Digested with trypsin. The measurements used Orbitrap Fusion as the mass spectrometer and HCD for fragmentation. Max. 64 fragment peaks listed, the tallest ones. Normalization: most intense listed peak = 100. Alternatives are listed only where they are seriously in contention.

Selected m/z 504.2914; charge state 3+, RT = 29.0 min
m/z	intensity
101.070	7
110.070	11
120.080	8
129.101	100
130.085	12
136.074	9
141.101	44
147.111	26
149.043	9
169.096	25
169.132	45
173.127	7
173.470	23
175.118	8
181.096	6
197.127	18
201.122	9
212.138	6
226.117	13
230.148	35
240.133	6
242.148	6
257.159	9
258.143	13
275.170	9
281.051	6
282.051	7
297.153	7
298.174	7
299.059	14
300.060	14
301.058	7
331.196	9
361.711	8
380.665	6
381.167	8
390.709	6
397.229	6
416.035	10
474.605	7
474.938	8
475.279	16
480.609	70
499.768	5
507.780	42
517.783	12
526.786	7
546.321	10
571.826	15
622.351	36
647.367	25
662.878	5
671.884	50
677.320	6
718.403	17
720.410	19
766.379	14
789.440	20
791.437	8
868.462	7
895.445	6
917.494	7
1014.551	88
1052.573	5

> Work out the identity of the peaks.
{"101.070": "imm(Q)", "129.101": "y1-H2O", "130.085": "y1-NH3", "141.101": "a2", "147.111": "y1", "169.096": "b2", "169.132": "internal-PV-CO", "173.127": "internal-VT-CO", "197.127": "internal-PV", "201.122": "internal-VT", "212.138": "internal-TK-H2O", "226.117": "internal-PQ", "230.148": "internal-TK", "242.148": "internal-LQ", "257.159": "y2-H2O", "258.143": "y2-NH3", "275.170": "y2", "297.153": "internal-PQA", "298.174": "internal-PVT", "361.711": "b7(2+)", "397.229": "b8(2+)", "475.279": "y4", "480.609": "y14(3+)", "507.780": "y10(2+)", "546.321": "y5", "571.826": "y11(2+)", "622.351": "y12(2+)", "647.367": "y6", "662.878": "y13-H2O(2+)", "671.884": "y13(2+)", "718.403": "y7", "720.410": "y14(2+)", "789.440": "y8", "917.494": "y9", "1014.551": "y10"}

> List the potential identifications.
1. APVTKPQAATASLQK, probability 99%